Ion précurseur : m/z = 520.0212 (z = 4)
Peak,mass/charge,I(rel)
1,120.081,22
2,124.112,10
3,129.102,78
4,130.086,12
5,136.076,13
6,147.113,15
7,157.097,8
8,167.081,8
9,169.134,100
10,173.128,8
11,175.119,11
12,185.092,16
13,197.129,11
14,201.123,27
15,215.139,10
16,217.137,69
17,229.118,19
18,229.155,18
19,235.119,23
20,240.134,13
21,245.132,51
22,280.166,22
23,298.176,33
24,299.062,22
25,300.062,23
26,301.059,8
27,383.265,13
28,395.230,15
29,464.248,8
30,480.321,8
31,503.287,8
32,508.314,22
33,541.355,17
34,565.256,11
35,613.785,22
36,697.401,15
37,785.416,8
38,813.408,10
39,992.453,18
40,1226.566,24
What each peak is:
y(1) +K: 147.113
y(8): 992.453
y(9)²⁺ +H: 565.256
y(10) +P: 1226.566
y(10)²⁺: 613.785
b(2) +LM: 245.132
y(1)-H2O: 129.102
y(1)-NH3: 130.086
a(2): 217.137
int PSL-H2O: 280.166
int PSL: 298.176
int PPSL: 395.230
int PPSLI: 508.314
First choice: LMVPPSLIPHSDEEEQKK
P(correct): 90%
Elemental formula: C91H149N23O30S
Calculated mass: 2076.0561 Da
Bond coverage: 5 of 17
Observed mass: 2076.056 Da

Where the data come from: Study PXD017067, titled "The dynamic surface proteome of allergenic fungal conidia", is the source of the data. Recorded for this sample: organism: Alternaria alternata; material: resting conidia. For digestion, trypsin was used. Instrument used: Q Exactive.